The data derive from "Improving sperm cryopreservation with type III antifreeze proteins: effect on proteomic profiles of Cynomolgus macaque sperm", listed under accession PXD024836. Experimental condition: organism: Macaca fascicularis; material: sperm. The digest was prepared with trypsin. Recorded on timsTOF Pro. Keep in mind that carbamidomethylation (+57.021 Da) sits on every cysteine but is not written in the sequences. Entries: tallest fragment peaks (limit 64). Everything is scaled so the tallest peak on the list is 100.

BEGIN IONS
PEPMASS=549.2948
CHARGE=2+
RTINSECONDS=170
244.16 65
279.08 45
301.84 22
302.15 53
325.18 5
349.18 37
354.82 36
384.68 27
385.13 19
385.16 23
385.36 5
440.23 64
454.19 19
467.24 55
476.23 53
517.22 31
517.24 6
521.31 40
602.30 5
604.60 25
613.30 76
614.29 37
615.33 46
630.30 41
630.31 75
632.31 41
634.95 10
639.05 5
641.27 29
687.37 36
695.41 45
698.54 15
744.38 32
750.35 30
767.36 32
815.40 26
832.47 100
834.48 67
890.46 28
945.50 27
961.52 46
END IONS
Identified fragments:
832.47	y7
467.24	b8-H2O(2+)
695.41	y6
630.30	b5
767.36	b6
517.22	b4
Putative peptide: HQHNIHLAK
Confidence: near certain
Molecular formula: C48H76N18O12
Mass error: -12.7 ppm
Share of listed intensity explained: 21%
Neutral mass: 1096.575 Da
Peptide ends: one end was not made by the enzyme